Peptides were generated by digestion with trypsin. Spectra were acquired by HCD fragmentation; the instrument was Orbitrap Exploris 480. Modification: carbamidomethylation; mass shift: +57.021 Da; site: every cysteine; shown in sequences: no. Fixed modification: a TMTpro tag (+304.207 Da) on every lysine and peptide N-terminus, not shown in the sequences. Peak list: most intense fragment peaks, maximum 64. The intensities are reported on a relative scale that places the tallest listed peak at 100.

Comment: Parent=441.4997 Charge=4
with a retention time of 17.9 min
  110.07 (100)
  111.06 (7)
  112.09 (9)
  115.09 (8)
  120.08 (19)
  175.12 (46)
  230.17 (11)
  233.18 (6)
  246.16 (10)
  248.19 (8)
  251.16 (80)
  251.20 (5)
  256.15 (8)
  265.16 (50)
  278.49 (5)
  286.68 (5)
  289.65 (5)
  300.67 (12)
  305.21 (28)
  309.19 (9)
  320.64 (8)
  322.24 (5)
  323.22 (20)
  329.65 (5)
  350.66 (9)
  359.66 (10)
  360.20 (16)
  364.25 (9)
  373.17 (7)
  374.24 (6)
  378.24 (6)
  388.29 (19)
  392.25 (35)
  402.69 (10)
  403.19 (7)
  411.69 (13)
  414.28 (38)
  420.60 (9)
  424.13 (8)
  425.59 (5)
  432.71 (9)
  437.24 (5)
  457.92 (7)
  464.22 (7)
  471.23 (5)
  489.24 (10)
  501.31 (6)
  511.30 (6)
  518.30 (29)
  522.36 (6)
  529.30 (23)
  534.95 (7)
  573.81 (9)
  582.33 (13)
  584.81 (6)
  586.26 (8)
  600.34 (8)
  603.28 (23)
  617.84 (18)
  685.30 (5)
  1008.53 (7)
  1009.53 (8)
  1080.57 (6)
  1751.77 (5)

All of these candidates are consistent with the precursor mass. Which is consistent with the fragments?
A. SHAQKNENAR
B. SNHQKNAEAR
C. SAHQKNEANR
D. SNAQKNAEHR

A

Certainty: confident
Fragment assignments: imm H 110.07, imm R-NH3 112.09, y1 175.12, y2 246.16, b2-H2O++ 256.15, b2++ 265.16, b3++ 300.67, intact tag 305.21, y3 360.20, a1 364.25, b1 392.25, b6+++ 425.59, prec-NH3++++ 437.24, y9+++ 457.92, y4-H2O 471.23, y4 489.24, a2 501.31, b2-H2O 511.30, y6++ 518.30, b2 529.30, y7-NH3++ 573.81, y7++ 582.33, y5-NH3 586.26, b3 600.34, y5 603.28, y8++ 617.84